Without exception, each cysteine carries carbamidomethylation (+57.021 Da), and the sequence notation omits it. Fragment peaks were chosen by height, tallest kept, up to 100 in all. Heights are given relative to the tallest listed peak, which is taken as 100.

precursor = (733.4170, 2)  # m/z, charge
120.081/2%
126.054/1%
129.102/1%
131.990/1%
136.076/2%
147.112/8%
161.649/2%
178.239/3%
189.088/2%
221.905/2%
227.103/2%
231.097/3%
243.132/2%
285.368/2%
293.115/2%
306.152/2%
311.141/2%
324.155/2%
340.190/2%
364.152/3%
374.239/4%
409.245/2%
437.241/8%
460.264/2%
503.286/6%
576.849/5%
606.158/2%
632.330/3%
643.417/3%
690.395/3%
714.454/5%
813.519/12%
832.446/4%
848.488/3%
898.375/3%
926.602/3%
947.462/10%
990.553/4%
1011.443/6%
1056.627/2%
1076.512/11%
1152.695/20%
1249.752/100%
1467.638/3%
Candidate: DTPPEIVAGIAAALK
Match confidence: 99%
Calculated monoisotopic mass: 1464.8188 Da; Precursor mass error: +0.4 ppm; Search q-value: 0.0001; Protein match: Gephyrin (LOC113502955, A0A7E5WIB2); Location: 425-439
Interpreted peaks: 129.102 y1-H2O, 147.112 y1, 189.088 a2, 227.103 internal PE, 243.132 internal EI, 324.155 internal PPE, 437.241 internal PPEI, 576.849 y12(2+), 643.417 y7, 714.454 y8, 813.519 y9, 926.602 y10, 1152.695 y12, 1249.752 y13

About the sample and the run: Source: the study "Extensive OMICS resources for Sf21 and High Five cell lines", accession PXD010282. Species listed for the study: Spodoptera frugiperda and Trichoplusia ni. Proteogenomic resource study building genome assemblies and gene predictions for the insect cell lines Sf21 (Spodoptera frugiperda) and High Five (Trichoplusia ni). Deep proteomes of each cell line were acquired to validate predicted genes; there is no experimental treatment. Sample details: strain: High Five; material: cells; extract: tryptic peptides, high pH reversed-phase prefractionated; method: MaxQuant Andromeda peak list, HCD FTMS. Proteins were digested with trypsin. Note that fragments of known charge are reported as if singly charged.